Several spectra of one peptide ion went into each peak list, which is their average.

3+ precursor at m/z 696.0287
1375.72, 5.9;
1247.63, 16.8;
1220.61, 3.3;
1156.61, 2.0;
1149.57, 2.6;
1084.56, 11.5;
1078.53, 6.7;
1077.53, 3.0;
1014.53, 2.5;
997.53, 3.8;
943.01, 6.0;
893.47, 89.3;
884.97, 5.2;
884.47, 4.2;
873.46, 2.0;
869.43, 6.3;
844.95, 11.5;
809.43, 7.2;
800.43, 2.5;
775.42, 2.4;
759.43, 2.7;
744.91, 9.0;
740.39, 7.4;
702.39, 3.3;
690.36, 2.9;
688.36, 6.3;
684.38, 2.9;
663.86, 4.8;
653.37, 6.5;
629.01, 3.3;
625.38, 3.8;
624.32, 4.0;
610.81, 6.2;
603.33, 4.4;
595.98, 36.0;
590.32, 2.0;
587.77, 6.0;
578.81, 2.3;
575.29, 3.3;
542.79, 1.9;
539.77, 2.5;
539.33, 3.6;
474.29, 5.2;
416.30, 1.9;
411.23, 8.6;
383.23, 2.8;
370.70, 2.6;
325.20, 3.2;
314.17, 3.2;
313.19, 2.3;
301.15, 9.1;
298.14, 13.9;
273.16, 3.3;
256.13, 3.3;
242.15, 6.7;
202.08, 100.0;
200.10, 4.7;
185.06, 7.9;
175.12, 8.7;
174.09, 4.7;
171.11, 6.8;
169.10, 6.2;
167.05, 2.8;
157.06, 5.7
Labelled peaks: 175.12: y_1 +R, 474.29: y_3 +WL, 603.33: y_4 +E, 740.39: y_5 +H, 370.70: y_5 2+, 869.43: y_6 +E, 997.53: y_7 +K, 1084.56: y_8 +S, 542.79: y_8 2+, 1247.63: y_9 +Y, 624.32: y_9 2+, 1375.72: y_10 +K, 688.36: y_10 2+, 744.91: y_11 2+ +L, 809.43: y_12 2+ +E, 844.95: y_13 2+ +A, 893.47: y_14 2+ +P, 595.98: y_14 3+, 943.01: y_15 2+ +V, 629.01: y_15 3+, 202.08: b_2 +SN, 301.15: b_3 +V, 800.43: y_12-H2O 2+, 884.47: y_14-H2O 2+, 884.97: y_14-NH3 2+, 185.06: b_2-NH3, 174.09: a_2, 273.16: a_3, 690.36: precursor-NH3 3+, 169.10: internal PA, 298.14: internal PAE, 314.17: internal AEL, 411.23: internal PAEL, 539.33: internal PAELK, 702.39: internal PAELKY
Possible peptides:
* SNVPAELKYSKEHEWLR: confident
PTMs: none
Theoretical neutral mass: 2085.0643 Da
Intensity explained: 80%
Cleavages seen: 14 of 16
Protein: Glycine cleavage system H protein (gcvH, P0A6T9)
Position in protein: 2-18
Residues whose order the peaks leave open: S1-N2, W15-L16

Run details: Species of origin: Escherichia coli. MS/MS fragmentation: HCD.